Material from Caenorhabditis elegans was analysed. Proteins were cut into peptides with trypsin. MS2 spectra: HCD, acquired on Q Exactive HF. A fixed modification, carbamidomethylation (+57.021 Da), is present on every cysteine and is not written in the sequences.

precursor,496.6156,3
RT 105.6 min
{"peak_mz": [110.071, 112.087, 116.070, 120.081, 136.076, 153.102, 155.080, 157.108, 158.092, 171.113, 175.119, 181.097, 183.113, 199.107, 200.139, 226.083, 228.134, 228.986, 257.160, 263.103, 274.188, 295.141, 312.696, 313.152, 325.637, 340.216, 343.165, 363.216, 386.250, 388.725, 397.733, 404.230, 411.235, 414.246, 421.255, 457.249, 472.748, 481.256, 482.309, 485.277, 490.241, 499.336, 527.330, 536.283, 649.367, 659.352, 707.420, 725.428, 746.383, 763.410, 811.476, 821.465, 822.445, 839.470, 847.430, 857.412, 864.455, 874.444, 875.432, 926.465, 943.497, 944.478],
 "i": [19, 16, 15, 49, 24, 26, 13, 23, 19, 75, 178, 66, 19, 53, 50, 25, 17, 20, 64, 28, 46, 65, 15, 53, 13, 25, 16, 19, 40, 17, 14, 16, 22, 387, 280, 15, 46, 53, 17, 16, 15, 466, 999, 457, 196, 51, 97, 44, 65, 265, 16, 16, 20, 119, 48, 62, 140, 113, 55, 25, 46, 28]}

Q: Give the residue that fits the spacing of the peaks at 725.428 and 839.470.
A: The gap comes to 114.042. The residue that fits is asparagine (N), residue mass 114.043.

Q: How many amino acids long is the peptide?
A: A total of 13 residues.

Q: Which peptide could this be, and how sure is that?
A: RISGLPTNIDFVR [very strong]

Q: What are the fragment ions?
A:
- y1, 175.119
- y2, 274.188
- y3, 421.255
- y4, 536.283
- y5, 649.367
- y6, 763.410
- y7, 864.455
- y8^2, 481.256
- b4, 414.246
- b5, 527.330
- b6^2, 312.696
- b7, 725.428
- b7^2, 363.216
- b8, 839.470
- y1-18, 157.108
- y1-17, 158.092
- y2-17, 257.160
- y3-17, 404.230
- y6-17, 746.383
- y7-17, 847.430
- y8-18, 943.497
- y8-17, 944.478
- y8-17^2, 472.748
- b7-18, 707.420
- b8-18, 821.465
- b8-17, 822.445
- b8-18^2, 411.235
- a4, 386.250
- a5, 499.336
- a8, 811.476
- int GL, 171.113
- int PT-18, 181.097
- int PT, 199.107
- int NI-28, 200.139
- int NI, 228.134
- int DF, 263.103
- int PTN-18, 295.141
- int PTN, 313.152
- immonium R-17, 112.087
- immonium F, 120.081

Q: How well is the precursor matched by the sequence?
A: The deviation from the calculated m/z of 496.6158 is -0.4 ppm.

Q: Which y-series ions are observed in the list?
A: y1, y2, y3, y4, y5, y6, y7 and y8.

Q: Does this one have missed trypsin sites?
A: After R1; 1 in total.

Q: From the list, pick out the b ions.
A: b4, b5, b6, b7 and b8.